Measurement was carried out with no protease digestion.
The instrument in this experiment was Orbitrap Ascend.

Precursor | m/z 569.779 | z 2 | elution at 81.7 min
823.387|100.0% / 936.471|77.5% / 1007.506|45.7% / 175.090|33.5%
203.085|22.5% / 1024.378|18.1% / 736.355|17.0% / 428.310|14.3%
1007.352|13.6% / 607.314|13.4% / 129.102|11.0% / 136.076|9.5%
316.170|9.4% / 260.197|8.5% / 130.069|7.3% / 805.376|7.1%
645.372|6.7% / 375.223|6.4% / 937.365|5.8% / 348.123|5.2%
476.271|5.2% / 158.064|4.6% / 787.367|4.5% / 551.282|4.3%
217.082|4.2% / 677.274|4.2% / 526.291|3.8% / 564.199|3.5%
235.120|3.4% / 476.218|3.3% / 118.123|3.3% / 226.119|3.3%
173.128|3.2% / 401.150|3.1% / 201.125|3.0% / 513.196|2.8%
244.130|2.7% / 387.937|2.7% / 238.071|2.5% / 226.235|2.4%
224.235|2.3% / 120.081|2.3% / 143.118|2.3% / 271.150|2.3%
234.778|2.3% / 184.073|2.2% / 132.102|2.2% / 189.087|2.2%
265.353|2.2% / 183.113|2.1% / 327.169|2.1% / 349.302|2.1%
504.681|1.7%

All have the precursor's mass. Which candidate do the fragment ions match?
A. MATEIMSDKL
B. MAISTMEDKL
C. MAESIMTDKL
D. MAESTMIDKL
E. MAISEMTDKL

MAISEMTDKL, choice E. b and y ions with a match: 6 for A, 9 for B, 8 for C, 6 for D and 11 for E.

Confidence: 99%
Explained peaks: 132.102 [y1] | 173.128 [int IS-CO] | 175.090 [a2] | 183.113 [int IS-H2O] | 189.087 [int SE-CO] | 201.125 [int IS] | 203.085 [b2] | 217.082 [int SE] | 244.130 [int DK] | 260.197 [y2] | 316.170 [b3] | 348.123 [int SEM] | 375.223 [y3] | 476.218 [int MTDK] | 476.271 [y4] | 607.314 [y5] | 736.355 [y6] | 805.376 [y7-H2O] | 823.387 [y7] | 936.471 [y8] | 1007.506 [y9]